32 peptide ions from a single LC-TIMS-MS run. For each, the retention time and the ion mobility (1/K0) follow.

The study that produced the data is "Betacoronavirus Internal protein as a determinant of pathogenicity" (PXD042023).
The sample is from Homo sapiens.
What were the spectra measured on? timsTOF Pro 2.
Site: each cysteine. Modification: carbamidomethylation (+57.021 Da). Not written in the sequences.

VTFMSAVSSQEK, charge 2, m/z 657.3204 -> 1/K0 0.940, RT 30.0 min
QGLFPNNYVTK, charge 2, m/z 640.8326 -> 1/K0 0.955, RT 34.2 min
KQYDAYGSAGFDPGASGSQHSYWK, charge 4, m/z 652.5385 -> 1/K0 0.963, RT 29.8 min
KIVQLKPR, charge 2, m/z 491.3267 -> 1/K0 0.845, RT 10.3 min
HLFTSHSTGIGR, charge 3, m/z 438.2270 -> 1/K0 0.783, RT 15.2 min
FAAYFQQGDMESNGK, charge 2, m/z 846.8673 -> 1/K0 1.053, RT 31.9 min
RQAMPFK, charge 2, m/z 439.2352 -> 1/K0 0.788, RT 12.3 min
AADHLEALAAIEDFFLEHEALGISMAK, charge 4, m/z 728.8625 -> 1/K0 0.971, RT 56.3 min
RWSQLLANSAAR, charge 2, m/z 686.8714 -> 1/K0 0.987, RT 25.1 min
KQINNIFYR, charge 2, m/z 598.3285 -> 1/K0 0.917, RT 22.3 min
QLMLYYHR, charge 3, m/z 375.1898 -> 1/K0 0.715, RT 25.9 min
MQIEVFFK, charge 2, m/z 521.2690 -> 1/K0 0.864, RT 42.9 min
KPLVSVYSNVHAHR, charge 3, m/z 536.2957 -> 1/K0 0.827, RT 15.4 min
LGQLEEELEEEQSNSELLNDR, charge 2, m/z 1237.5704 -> 1/K0 1.276, RT 42.5 min
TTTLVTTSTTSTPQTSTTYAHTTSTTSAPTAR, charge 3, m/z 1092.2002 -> 1/K0 1.068, RT 27.1 min
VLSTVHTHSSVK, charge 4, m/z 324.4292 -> 1/K0 0.719, RT 9.3 min
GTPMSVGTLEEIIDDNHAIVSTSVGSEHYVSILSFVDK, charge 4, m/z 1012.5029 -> 1/K0 1.165, RT 54.1 min
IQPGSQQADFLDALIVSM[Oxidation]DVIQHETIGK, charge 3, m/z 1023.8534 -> 1/K0 1.160, RT 53.7 min
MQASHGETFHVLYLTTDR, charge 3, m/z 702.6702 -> 1/K0 0.926, RT 33.7 min
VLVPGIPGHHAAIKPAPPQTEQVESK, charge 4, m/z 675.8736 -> 1/K0 0.866, RT 28.8 min
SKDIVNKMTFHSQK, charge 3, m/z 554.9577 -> 1/K0 0.815, RT 23.4 min
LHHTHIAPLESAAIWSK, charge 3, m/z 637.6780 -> 1/K0 0.885, RT 28.8 min
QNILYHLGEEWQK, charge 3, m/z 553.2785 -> 1/K0 0.853, RT 37.8 min
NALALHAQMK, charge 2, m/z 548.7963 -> 1/K0 0.884, RT 18.1 min
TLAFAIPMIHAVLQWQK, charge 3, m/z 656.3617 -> 1/K0 0.885, RT 53.3 min
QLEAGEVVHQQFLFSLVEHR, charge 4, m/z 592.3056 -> 1/K0 0.876, RT 44.2 min
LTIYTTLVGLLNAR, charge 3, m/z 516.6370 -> 1/K0 0.840, RT 54.5 min
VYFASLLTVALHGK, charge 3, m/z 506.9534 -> 1/K0 0.851, RT 48.4 min
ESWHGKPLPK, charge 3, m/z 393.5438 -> 1/K0 0.741, RT 12.0 min
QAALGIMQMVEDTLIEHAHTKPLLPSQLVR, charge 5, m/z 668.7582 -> 1/K0 0.954, RT 52.8 min
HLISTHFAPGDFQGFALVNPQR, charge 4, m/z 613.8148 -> 1/K0 0.943, RT 43.3 min
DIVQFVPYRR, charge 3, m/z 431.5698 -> 1/K0 0.744, RT 35.4 min